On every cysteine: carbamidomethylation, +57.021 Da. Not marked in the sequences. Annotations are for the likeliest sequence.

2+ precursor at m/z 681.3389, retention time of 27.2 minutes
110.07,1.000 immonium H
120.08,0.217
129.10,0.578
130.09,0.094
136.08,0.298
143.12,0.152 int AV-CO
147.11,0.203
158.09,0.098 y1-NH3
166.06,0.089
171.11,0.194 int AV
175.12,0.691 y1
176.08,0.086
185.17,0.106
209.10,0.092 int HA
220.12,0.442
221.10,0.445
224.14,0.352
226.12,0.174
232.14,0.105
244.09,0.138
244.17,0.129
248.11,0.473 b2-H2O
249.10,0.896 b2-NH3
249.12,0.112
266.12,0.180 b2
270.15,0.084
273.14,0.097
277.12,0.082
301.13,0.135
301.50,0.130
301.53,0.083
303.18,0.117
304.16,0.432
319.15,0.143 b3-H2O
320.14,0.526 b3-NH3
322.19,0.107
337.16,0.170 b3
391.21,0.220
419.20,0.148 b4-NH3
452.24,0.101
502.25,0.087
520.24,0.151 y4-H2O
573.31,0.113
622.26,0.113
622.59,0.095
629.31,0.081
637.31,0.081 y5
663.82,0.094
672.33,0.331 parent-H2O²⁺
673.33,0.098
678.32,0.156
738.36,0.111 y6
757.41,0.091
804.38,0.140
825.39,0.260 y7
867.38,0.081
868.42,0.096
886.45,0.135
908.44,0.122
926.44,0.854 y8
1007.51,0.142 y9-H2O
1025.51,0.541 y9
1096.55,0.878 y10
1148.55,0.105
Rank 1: QHAVTSTVMMTR
Probability: 99%
Chemical formula: C55H96N18O18S2; Calculated monoisotopic mass: 1360.6591 Da; Precursor error: +3.0 ppm; Share of listed intensity explained: 55%; Bond coverage: 7 of 11; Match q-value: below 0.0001

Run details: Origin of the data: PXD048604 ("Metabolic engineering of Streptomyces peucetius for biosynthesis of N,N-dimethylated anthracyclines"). Sampled organism(s): Streptomyces peucetius subsp. caesius. Enzymatic digestion was performed using trypsin. Instrument and fragmentation method: Q Exactive HF, HCD.